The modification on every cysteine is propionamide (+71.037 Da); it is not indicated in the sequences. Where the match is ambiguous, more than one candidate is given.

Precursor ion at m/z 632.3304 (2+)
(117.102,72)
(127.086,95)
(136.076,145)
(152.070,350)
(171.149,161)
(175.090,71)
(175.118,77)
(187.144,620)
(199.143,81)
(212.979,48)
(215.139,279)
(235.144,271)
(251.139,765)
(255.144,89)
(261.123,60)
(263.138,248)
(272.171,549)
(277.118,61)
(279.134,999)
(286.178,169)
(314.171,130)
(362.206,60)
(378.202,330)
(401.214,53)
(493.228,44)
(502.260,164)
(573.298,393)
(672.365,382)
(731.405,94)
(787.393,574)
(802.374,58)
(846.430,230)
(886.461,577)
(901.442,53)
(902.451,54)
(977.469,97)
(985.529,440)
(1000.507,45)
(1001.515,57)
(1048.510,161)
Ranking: no peptide assigned

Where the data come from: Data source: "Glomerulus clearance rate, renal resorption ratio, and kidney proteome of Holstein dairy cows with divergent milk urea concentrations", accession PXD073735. organism=Bos taurus. Conditions of this sample: strain: German Holstein; material: kidney cortex and medulla; medium: total mixed ration, 15% crude protein. Protease: trypsin. The experiment used Q Exactive HF as its mass spectrometer.